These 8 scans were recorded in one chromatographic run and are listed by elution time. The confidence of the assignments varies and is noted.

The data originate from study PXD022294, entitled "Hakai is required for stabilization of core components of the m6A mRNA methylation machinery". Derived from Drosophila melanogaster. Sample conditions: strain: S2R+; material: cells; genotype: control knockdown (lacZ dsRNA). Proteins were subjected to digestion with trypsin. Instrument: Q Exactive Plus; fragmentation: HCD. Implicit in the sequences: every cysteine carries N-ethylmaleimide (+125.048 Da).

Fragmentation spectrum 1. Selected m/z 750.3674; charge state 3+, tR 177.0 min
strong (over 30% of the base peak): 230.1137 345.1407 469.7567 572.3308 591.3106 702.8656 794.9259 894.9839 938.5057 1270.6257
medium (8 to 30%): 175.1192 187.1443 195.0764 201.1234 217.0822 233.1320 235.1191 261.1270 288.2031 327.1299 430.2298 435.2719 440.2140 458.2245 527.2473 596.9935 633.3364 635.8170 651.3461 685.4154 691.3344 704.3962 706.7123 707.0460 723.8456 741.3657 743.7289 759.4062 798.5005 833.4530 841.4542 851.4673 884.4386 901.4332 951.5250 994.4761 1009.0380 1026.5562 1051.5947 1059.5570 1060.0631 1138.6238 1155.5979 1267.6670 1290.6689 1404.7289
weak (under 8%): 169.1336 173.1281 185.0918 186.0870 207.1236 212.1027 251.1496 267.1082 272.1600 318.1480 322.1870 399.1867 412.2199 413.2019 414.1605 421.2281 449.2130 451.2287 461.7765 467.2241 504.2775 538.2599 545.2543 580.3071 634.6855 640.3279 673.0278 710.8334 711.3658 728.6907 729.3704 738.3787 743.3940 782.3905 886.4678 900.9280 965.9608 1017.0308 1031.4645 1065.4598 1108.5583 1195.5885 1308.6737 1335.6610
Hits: unassigned
Neutral mass: 2248.080 Da

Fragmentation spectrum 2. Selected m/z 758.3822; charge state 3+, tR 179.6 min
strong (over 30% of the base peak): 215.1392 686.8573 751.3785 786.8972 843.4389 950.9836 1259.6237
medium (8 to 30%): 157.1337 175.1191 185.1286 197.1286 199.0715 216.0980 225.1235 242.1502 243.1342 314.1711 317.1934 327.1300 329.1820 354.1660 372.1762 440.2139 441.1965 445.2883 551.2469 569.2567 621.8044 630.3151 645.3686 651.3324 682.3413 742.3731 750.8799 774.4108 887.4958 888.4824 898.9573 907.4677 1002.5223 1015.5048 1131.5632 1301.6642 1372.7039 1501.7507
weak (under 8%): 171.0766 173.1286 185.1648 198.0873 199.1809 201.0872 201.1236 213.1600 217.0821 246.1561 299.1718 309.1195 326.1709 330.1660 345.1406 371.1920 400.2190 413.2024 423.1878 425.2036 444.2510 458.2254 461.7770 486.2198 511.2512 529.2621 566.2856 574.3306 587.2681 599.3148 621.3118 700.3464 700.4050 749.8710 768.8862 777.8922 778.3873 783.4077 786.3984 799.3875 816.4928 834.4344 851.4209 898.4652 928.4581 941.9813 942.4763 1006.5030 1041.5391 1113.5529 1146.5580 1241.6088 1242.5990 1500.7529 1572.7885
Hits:
1. ELESQLAEIQEDLEAEKAAR as its M+1 isotope [0.99]
Chemical formula: C95H158N26O38
Intensity explained: 81%
Neutral mass: 2272.125 Da (M+1 peak)
Order not fixed by the main ion series: E1-L2
Peak assignments: y14 2+ at 786.8972 | y15 2+ at 843.4389 | a2 at 215.1392 | y13 2+ at 751.3785 | y17 2+ at 950.9836 | y12 2+ at 686.8573 | y11 at 1259.6237 | b2-H2O at 225.1235 | y10 at 1131.5632 | b2 at 243.1342 | y11 2+ at 630.3151 | b3-H2O at 354.1660 | y9 at 1002.5223 | y18 2+ at 1015.5048 | y8 at 887.4958 | internal-SQ at 216.0980 | y6 at 645.3686 | y11-NH3 2+ at 621.8044 | y16 2+ at 907.4677 | internal-ESQ-H2O at 327.1300 | y7 at 774.4108 | b5-H2O at 569.2567 | b6-H2O at 682.3413 | y13 at 1501.7507 | y1 at 175.1191 | y13-H2O 2+ at 742.3731 | internal-LAE at 314.1711 | y16-NH3 2+ at 898.9573 | y4 at 445.2883 | y12 at 1372.7039 | internal-LA-CO at 157.1337 | b3 at 372.1762 | b4-H2O at 441.1965 | internal-ES-H2O at 199.0715 | y3 at 317.1934 | internal-LA at 185.1286 | internal-SQL at 329.1820 | internal-QL at 242.1502 | internal-AE at 201.0872 | y18-H2O 2+ at 1006.5030 | internal-ES at 217.0821 | internal-LESQ at 458.2254 | y14 at 1572.7885 | internal-ESQ at 345.1406 | y5 at 574.3306 | internal-SQ-H2O at 198.0873 | y11-NH3 at 1242.5990 | y16-H2O 2+ at 898.4652 | y10 2+ at 566.2856 | y17-NH3 2+ at 942.4763 | y11-H2O 2+ at 621.3118 | internal-LES at 330.1660 | y2 at 246.1561 | y15-H2O 2+ at 834.4344 | b5 at 587.2681 | y14-NH3 2+ at 778.3873 | b6 at 700.3464 | y11-H2O at 1241.6088 | y17-H2O 2+ at 941.9813 | internal-IQED at 486.2198 | y14-H2O 2+ at 777.8922 | y8 2+ at 444.2510 | y10-H2O at 1113.5529 | internal-SQLA at 400.2190 | internal-EIQ at 371.1920

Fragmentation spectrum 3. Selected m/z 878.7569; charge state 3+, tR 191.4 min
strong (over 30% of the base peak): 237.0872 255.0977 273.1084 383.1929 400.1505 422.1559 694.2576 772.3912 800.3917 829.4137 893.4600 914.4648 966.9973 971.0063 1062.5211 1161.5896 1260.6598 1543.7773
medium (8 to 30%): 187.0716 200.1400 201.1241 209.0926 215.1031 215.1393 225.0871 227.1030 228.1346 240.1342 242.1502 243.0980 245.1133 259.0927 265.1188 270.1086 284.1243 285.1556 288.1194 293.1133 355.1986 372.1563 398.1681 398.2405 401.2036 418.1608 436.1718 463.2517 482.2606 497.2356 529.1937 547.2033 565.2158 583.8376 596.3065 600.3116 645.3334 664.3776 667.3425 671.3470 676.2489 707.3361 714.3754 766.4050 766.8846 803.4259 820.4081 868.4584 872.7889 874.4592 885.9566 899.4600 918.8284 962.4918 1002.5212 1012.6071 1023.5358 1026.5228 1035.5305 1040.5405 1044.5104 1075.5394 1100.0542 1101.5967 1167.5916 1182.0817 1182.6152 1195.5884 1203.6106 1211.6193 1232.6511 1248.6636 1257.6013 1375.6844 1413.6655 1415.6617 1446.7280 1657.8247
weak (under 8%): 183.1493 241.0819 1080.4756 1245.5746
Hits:
1. [+42.0106]-ETYEEIGLNPADVVYVEAHGTGTK [0.85]
Chemical formula: C116H176N28O42
Mass error: -0.3 ppm
Intensity explained: 60%
Neutral mass: 2633.249 Da
Order not fixed by the main ion series: E1-T2, G20-K24
Peak assignments: y10 at 1062.5211 | y15 2+ at 772.3912 | y15 at 1543.7773 | y18 2+ at 914.4648 | y11 at 1161.5896 | b2-H2O at 255.0977 | y16 2+ at 829.4137 | y19 2+ at 971.0063 | b2 at 273.1084 | y8 at 800.3917 | b5 at 694.2576 | internal-YEE at 422.1559 | internal-PADV at 383.1929 | y12 at 1260.6598 | internal-EE at 259.0927 | y9 at 899.4600 | b3-H2O at 418.1608 | internal-PAD at 284.1243 | y7 at 671.3470 | b4 at 565.2158 | y13 at 1375.6844 | internal-LN at 228.1346 | internal-YE at 293.1133 | b4-H2O at 547.2033 | internal-GLN at 285.1556 | b5-H2O at 676.2489 | y5 at 463.2517 | y20 2+ at 1035.5305 | b3 at 436.1718 | y6 at 600.3116 | internal-PADVV at 482.2606 | internal-NPAD at 398.1681 | internal-LN-CO at 200.1400 | internal-TY at 265.1188 | y14 at 1446.7280 | internal-IGLN at 398.2405 | y17 2+ at 885.9566 | y16 at 1657.8247 | a2 at 245.1133 | y21 2+ at 1100.0542 | y16-H2O 2+ at 820.4081 | y10-H2O at 1044.5104 | y19-NH3 2+ at 962.4918 | internal-DV at 215.1031 | y20-H2O 2+ at 1026.5228 | internal-AD at 187.0716 | internal-EE-H2O at 241.0819

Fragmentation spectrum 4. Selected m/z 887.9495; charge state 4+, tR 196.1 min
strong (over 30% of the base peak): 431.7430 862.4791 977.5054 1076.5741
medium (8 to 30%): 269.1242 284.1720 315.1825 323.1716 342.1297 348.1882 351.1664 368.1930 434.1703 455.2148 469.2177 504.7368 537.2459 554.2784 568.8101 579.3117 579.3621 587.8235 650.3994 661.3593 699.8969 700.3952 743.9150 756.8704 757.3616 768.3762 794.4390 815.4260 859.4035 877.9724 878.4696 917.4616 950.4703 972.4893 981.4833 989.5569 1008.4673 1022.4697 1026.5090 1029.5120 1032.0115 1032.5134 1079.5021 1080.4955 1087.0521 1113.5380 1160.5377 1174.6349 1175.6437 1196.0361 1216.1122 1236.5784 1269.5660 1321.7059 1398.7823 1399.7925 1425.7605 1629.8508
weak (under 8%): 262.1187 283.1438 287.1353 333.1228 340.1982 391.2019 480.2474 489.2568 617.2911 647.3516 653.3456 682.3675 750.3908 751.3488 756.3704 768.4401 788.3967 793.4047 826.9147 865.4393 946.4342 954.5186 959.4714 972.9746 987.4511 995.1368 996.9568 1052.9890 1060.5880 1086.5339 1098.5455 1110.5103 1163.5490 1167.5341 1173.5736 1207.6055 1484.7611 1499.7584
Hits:
1. NGPVWKPPIANFYTQGM[+15.9949]PDELVVDPDAPVVHK as its M+2 isotope [0.99]
Chemical formula: C163H244N40O47S
Intensity explained: 57%
Protein: LD23810p (CG9346, Q7K0X5)
Location: 444-475
Neutral mass: 3547.769 Da (M+2 peak)
Order not fixed by the main ion series: N1-P3, P7-I9, G16-M17, P18-L21, P25-D26, P28-V30, H31-K32
Peak assignments: y8 at 862.4791 | y10 at 1076.5741 | y9 at 977.5054 | y8 2+ at 431.7430 | y11 at 1175.6437 | y6 at 650.3994 | internal-PDE at 342.1297 | y19 2+ isotope at 1032.5134 | b5 at 554.2784 | internal-PDEL at 455.2148 | y5 at 579.3621 | y15 at 1629.8508 | y20 2+ at 1113.5380 | y19 2+ at 1032.0115 | y17 2+ at 917.4616 | y15 2+ at 815.4260 | y2 at 284.1720 | b5-NH3 at 537.2459 | b11 at 1174.6349 | b17-H2O 2+ at 950.4703 | b3 at 269.1242 | b4-NH3 at 351.1664 | internal-WK at 315.1825 | b12 2+ at 661.3593 | internal-TQGM[+15.9949] at 434.1703 | y18 2+ at 981.4833 | b9 at 989.5569 | b4 at 368.1930 | y18-H2O 2+ at 972.4893 | b11-NH3 2+ at 579.3117 | b12 at 1321.7059 | b11 2+ at 587.8235 | b13 at 1484.7611 | b6 at 682.3675 | y9 2+ at 489.2568 | a4 at 340.1982 | y18-NH3 2+ at 972.9746 | b10 at 1060.5880 | internal-TQG at 287.1353 | y9-H2O 2+ at 480.2474 | internal-NF at 262.1187 | b14 2+ at 793.4047 | internal-QGM[+15.9949] at 333.1228 | b17 2+ at 959.4714

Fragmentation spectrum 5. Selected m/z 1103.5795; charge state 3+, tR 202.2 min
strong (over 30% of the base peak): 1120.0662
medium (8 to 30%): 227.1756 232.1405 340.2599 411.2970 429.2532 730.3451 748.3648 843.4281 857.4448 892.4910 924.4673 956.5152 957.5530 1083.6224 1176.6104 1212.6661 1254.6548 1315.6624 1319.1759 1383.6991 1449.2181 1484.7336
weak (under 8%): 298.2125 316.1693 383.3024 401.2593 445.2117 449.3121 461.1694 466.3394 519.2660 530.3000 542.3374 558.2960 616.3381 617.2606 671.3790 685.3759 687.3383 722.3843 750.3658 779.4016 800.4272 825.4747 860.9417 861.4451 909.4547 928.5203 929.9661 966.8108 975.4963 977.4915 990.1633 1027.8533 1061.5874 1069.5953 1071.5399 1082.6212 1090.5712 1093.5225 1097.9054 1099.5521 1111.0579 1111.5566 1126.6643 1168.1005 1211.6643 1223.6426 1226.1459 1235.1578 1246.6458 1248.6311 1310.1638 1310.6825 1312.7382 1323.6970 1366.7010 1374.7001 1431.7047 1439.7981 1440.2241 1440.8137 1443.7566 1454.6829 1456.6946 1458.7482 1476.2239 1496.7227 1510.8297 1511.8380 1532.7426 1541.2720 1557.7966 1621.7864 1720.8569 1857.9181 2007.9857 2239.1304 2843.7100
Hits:
1. ILIAMEEGVIPGNLHYNKPNPDLYGLVDGR as its M+1 isotope [0.99]
Chemical formula: C149H235N39O44S
Intensity explained: 73%
Neutral mass: 3307.717 Da (M+1 peak)
Order not fixed by the main ion series: G12-L14, P19-D22, G25-D28, G29-R30
Peak assignments: y20 2+ at 1120.0662 | y21 2+ at 1176.6104 | y23 2+ at 1254.6548 | b2 at 227.1756 | y25 2+ at 1383.6991 | y2 at 232.1405 | y24 2+ at 1319.1759 | y12 at 1315.6624 | y26 2+ at 1449.2181 | b9 at 956.5152 | y27 2+ at 1484.7336 | y8 at 892.4910 | b3 at 340.2599 | internal-LIAM at 429.2532 | b4 at 411.2970 | b17-NH3 2+ at 924.4673 | b8 at 857.4448 | y22 2+ at 1226.1459 | y28 2+ at 1541.2720 | internal-LIA at 298.2125 | y15 at 1720.8569 | y20-NH3 2+ at 1111.5566 | b7 at 800.4272 | y15 2+ isotope at 861.4451 | y24-H2O 2+ at 1310.1638 | y21-NH3 2+ at 1168.1005 | y25-H2O 2+ at 1374.7001 | y7 at 779.4016 | b5 at 542.3374 | internal-IAM at 316.1693 | b10 at 1069.5953 | y19 2+ at 1071.5399 | internal-IAME at 445.2117 | b6 at 671.3790 | y6 at 616.3381 | y14 at 1557.7966 | y27 3+ at 990.1633 | y17-NH3 2+ at 977.4915 | y28 3+ at 1027.8533 | y15 2+ at 860.9417 | a9 at 928.5203 | y20-H2O 2+ at 1111.0579 | y27-NH3 2+ at 1476.2239 | y13 2+ at 722.3843 | y13 at 1443.7566 | y20 at 2239.1304 | internal-AMEE at 461.1694 | y26-H2O 2+ at 1440.2241 | y16 at 1857.9181 | internal-PGNLH at 519.2660 | a4 at 383.3024 | b25-NH3 2+ at 1366.7010

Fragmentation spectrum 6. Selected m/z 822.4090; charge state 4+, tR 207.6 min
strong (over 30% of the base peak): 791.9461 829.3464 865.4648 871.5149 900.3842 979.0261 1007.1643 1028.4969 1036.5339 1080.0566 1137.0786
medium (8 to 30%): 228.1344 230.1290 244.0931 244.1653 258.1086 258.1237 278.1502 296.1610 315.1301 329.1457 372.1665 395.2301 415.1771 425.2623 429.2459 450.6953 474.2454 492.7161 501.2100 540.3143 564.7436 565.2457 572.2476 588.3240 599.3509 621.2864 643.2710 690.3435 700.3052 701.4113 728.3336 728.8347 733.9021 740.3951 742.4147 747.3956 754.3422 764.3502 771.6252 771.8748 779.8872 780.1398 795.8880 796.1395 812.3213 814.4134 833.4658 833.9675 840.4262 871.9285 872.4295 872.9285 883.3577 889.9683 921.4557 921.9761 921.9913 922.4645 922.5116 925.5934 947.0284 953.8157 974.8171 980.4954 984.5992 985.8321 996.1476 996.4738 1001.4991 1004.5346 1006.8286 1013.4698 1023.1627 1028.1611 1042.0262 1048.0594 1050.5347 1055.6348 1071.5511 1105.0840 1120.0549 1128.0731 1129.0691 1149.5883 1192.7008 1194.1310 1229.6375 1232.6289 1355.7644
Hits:
1. WANEAQEALNSDNIM[+15.9949]VQYHALGLLYHIR as its M+1 isotope [0.99]
Chemical formula: C146H221N41O44S
Intensity explained: 46%
Neutral mass: 3285.607 Da (M+1 peak)
Order not fixed by the main ion series: W1-A2, N13-I14, G22-L23, H26-R28
Peak assignments: y14 2+ at 865.4648 | y19 2+ at 1137.0786 | y18 2+ at 1080.0566 | y17 2+ at 1036.5339 | b8 at 900.3842 | b7 at 829.3464 | y16 2+ at 979.0261 | y13 2+ at 791.9461 | y7 at 871.5149 | b8-NH3 at 883.3577 | y8 at 984.5992 | y9 at 1055.6348 | y4 at 588.3240 | y19-CH4SO 2+ at 1105.0840 | b5 at 572.2476 | y10 at 1192.7008 | y14-CH4SO 2+ isotope at 833.9675 | b7-NH3 at 812.3213 | b6 at 700.3052 | y12 2+ at 742.4147 | internal-ANE at 315.1301 | y5 at 701.4113 | y18-CH4SO 2+ at 1048.0594 | y11 at 1355.7644 | y19-H2O 2+ at 1128.0731 | internal-NE at 244.0931 | b2 at 258.1237 | b9 at 1013.4698 | y12-NH3 2+ at 733.9021 | internal-LN at 228.1344 | y16-CH4SO 2+ at 947.0284 | y14-CH4SO 2+ at 833.4658 | y3 at 425.2623 | internal-EAQ at 329.1457 | a2 at 230.1290 | y18-NH3 2+ at 1071.5511 | internal-QE at 258.1086 | b4 at 501.2100 | b3 at 372.1665

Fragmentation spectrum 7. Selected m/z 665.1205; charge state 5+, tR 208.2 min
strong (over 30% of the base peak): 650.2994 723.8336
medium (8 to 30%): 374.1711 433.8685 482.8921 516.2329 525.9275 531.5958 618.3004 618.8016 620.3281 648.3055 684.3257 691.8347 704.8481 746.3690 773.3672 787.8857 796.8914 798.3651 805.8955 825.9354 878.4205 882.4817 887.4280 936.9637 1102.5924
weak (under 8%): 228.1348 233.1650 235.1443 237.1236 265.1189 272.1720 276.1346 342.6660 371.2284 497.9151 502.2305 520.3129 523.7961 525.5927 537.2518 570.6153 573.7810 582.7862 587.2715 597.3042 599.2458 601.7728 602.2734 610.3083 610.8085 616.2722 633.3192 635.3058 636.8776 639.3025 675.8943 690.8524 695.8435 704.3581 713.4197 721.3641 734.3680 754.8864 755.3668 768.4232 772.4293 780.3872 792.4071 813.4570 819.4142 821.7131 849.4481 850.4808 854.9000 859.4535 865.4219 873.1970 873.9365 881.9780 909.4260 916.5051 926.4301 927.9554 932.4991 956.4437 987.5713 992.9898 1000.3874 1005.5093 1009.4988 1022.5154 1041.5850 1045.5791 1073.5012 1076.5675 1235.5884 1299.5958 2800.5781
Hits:
1. KASYRDQVESMLTTYVFPEFQNPAGHM[+15.9949]R as its M+3 isotope [0.95]
Chemical formula: C146H220N40O45S2
Intensity explained: 66%
Protein: GH01576p (msk, Q86NK4)
Location: 448-475
Neutral mass: 3320.566 Da (M+3 peak)
Order not fixed by the main ion series: K1-D6, V8-S10, G25-R28
Peak assignments: y11 2+ at 650.2994 | y12 2+ at 723.8336 | y6 at 684.3257 | b14-H2O 2+ at 796.8914 | b11 2+ at 648.3055 | b14 2+ at 805.8955 | b12 2+ at 704.8481 | y11-CH4SO 2+ isotope at 618.8016 | y11-CH4SO 2+ at 618.3004 | y11 3+ at 433.8685 | b13-H2O 2+ at 746.3690 | y12-CH4SO 2+ at 691.8347 | b15 2+ at 887.4280 | b15-H2O 2+ at 878.4205 | y6-CH4SO at 620.3281 | b16 2+ at 936.9637 | y13 2+ at 773.3672 | y12 3+ at 482.8921 | y7 at 798.3651 | y4 at 516.2329 | internal-FPE at 374.1711 | b13 2+ at 755.3668 | y9 2+ at 537.2518 | y11 at 1299.5958 | y14 2+ at 854.9000 | b10 2+ at 582.7862 | y7-CH4SO at 734.3680 | internal-QV at 228.1348 | internal-PEFQ at 502.2305 | internal-PEFQN at 616.2722 | internal-TY at 265.1189 | internal-TY-CO at 237.1236 | y6 2+ at 342.6660 | b11-H2O 2+ at 639.3025 | b16-H2O 2+ at 927.9554 | y9 at 1073.5012 | y5 at 587.2715 | y8 at 926.4301 | b6 at 721.3641 | y9-CH4SO at 1009.4988 | y10 2+ isotope at 602.2734 | b10-H2O 2+ at 573.7810 | b12-H2O 2+ at 695.8435 | internal-FQ at 276.1346 | y10 2+ at 601.7728 | y21 2+ at 1235.5884

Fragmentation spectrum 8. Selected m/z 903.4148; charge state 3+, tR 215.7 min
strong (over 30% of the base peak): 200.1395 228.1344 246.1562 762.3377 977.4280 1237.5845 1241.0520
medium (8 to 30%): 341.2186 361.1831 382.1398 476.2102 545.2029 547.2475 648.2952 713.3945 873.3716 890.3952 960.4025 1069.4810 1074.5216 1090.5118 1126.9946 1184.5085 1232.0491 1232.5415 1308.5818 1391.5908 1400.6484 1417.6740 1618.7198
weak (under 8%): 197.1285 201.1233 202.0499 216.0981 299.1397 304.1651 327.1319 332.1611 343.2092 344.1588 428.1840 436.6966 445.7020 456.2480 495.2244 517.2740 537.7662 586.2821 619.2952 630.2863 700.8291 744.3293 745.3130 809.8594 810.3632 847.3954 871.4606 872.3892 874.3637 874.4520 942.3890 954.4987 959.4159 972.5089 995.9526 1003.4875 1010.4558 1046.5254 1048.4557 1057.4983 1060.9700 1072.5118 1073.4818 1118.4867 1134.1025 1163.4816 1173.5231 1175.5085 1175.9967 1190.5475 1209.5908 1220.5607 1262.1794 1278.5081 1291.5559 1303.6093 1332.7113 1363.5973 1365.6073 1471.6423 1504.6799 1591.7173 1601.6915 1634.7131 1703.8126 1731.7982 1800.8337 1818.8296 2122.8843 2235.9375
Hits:
1. NILDDFREAYYW[+31.9898]LSQNTADDAR [0.90]
Chemical formula: C118H170N32O42
Mass error: +2.8 ppm
Intensity explained: 87%
Protein: dolichyl-diphosphooligosaccharide--protein glycotransferase (Stt3B, Q7KN63)
Location: 554-575
Neutral mass: 2707.223 Da
Order not fixed by the main ion series: N1-I2, R7-E8, A21-R22
Peak assignments: a2 at 200.1395 | y20 2+ at 1241.0520 | y9 at 977.4280 | y7 at 762.3377 | y2 at 246.1562 | b2 at 228.1344 | b10 at 1237.5845 | y19 2+ at 1184.5085 | b9 at 1074.5216 | y6 at 648.2952 | y8 at 890.3952 | y10 at 1090.5118 | y5 at 547.2475 | y17 2+ at 1069.4810 | b11 at 1400.6484 | y20-NH3 2+ at 1232.5415 | y3 at 361.1831 | b12 at 1618.7198 | internal-YW[+31.9898] at 382.1398 | y8-NH3 at 873.3716 | y18 2+ at 1126.9946 | b3 at 341.2186 | y4 at 476.2102 | y9-NH3 at 960.4025 | b20 2+ at 1232.0491 | internal-YYW[+31.9898] at 545.2029 | y11 at 1308.5818 | y19-NH3 2+ at 1175.9967 | y7-NH3 at 745.3130 | y12 at 1471.6423 | b13 at 1731.7982 | y11-NH3 at 1291.5559 | b12 2+ isotope at 810.3632 | internal-SQ at 216.0981 | b12 2+ at 809.8594 | y9-H2O at 959.4159 | y17-NH3 2+ at 1060.9700 | b10-NH3 at 1220.5607 | b14 at 1818.8296 | y19-H2O 2+ at 1175.5085 | y8-H2O 2+ at 436.6966 | y7-H2O at 744.3293 | internal-YW[+31.9898]L at 495.2244 | internal-W[+31.9898]L-CO at 304.1651 | y10-NH3 at 1073.4818 | internal-YY at 327.1319 | b10 2+ at 619.2952 | b8 at 1003.4875 | b9 2+ at 537.7662 | b4 at 456.2480 | y8-H2O at 872.3892 | a13 at 1703.8126 | y13 at 1634.7131 | a9 at 1046.5254 | y3-NH3 at 344.1588 | y6-H2O at 630.2863 | b11 2+ at 700.8291 | b12-NH3 at 1601.6915 | internal-LS at 201.1233 | a10 at 1209.5908 | internal-W[+31.9898]L at 332.1611 | y16 2+ at 995.9526 | b9-NH3 at 1057.4983 | y18-NH3 2+ at 1118.4867 | internal-YY-CO at 299.1397 | y10-H2O at 1072.5118 | b14-H2O at 1800.8337 | y8 2+ at 445.7020